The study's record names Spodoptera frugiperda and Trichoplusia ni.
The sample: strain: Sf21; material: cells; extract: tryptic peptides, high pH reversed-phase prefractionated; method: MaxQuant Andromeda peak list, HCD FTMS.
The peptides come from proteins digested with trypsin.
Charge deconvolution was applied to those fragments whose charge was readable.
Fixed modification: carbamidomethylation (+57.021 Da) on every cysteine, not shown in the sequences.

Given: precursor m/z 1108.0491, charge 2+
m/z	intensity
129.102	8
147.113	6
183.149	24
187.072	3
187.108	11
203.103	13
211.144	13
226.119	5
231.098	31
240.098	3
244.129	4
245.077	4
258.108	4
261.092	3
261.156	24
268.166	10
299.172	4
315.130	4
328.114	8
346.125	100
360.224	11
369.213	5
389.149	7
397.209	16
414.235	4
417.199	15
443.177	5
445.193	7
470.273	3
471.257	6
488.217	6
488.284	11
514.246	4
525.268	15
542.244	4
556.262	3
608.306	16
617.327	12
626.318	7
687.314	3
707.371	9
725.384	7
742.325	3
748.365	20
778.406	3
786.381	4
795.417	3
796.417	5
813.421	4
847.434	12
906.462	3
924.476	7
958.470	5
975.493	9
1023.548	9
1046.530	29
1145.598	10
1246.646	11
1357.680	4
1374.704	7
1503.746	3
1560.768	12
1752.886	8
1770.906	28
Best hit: TEDVPLGEQTVAQVMEQVNK, 0.99
PTMs: none
Elemental formula: C93H155N25O35S
Share of listed intensity explained: 83%
Bonds covered: 18 of 19
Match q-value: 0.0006
Stretches of unproven order: T1-E2
Assigned peaks:
m/z 147.113: y1
m/z 261.156: y2
m/z 360.224: y3
m/z 488.284: y4
m/z 617.327: y5
m/z 748.365: y6
m/z 847.434: y7
m/z 975.493: y8
m/z 1046.530: y9
m/z 1145.598: y10
m/z 1246.646: y11
m/z 1374.704: y12
m/z 1503.746: y13
m/z 1560.768: y14
m/z 1770.906: y16
m/z 231.098: b2
m/z 346.125: b3
m/z 445.193: b4
m/z 542.244: b5
m/z 129.102: y1-H2O
m/z 244.129: y2-NH3
m/z 470.273: y4-H2O
m/z 471.257: y4-NH3
m/z 958.470: y8-NH3
m/z 1357.680: y12-NH3
m/z 1752.886: y16-H2O
m/z 328.114: b3-H2O
m/z 203.103: a2
m/z 417.199: a4
m/z 183.149: internal PL-CO
m/z 187.072: internal GE
m/z 211.144: internal PL
m/z 240.098: internal EQ-H2O
m/z 245.077: internal ED
m/z 258.108: internal EQ
m/z 261.092: internal ME
m/z 268.166: internal PLG
m/z 299.172: internal VAQ
m/z 315.130: internal GEQ
m/z 389.149: internal MEQ
m/z 397.209: internal PLGE
m/z 488.217: internal QVME
m/z 525.268: internal PLGEQ
m/z 626.318: internal PLGEQT